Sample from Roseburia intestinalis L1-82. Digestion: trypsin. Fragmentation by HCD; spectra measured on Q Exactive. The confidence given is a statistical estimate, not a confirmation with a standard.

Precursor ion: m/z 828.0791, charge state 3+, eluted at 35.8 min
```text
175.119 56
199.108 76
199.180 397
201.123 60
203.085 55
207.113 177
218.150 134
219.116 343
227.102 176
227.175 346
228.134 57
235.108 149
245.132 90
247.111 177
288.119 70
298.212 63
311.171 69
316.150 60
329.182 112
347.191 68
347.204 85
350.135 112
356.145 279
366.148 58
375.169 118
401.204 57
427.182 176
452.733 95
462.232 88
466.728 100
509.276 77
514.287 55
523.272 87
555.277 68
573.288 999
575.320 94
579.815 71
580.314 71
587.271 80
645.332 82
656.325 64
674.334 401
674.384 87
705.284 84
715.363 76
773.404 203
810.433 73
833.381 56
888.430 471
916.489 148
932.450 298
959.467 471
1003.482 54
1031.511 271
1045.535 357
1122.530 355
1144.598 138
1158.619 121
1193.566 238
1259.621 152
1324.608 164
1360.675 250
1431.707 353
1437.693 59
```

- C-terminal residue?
  Lysine, K.

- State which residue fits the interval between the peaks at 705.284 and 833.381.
  Taking the difference yields 128.097, in agreement with lysine (K), residue mass 128.095.

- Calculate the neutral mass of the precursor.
  2481.215 Da. Working: subtract the proton mass 1.00728 from the m/z, then multiply by 3.

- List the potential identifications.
  M[Oxidation]VQTNDKVIIMAYADVTPEEAK
Estimated confidence: 99%

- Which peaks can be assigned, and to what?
  y5 at 573.29 | y9 at 959.47 | y8 at 888.43 | y6 at 674.33 | internal II-CO at 199.18 | b9 at 1045.54 | y10 at 1122.53 | internal II at 227.18 | a2 at 219.12 | b8 at 932.45 | internal PEE at 356.15 | y11 at 1193.57 | y7 at 773.40 | internal AY-CO at 207.11 | b2 at 247.11 | internal PE at 227.10 | internal PEEA at 427.18 | y12 at 1324.61 | internal AY at 235.11 | y2 at 218.15 | b10 at 1158.62 | b3 at 375.17 | y3-H2O at 329.18 | internal YAD at 350.14 | b8 2+ at 466.73 | internal IM at 245.13 | b9 2+ at 523.27 | b6 at 705.28 | b11 2+ at 645.33 | internal TP at 199.11 | b10 2+ M+1 at 580.31 | b10 2+ at 579.82 | b3-CH4SO at 311.17 | y5-H2O at 555.28 | y3 at 347.19 | y6-H2O at 656.33 | internal DVT at 316.15 | y2-NH3 at 201.12 | y13 at 1437.69 | internal MAY at 366.15 | internal VQ at 228.13 | b7 at 833.38 | internal MA at 203.09

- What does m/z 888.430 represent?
  For m/z 888.430, the assignment is y8: the last 8 residues (DVTPEEAK), charge 1+.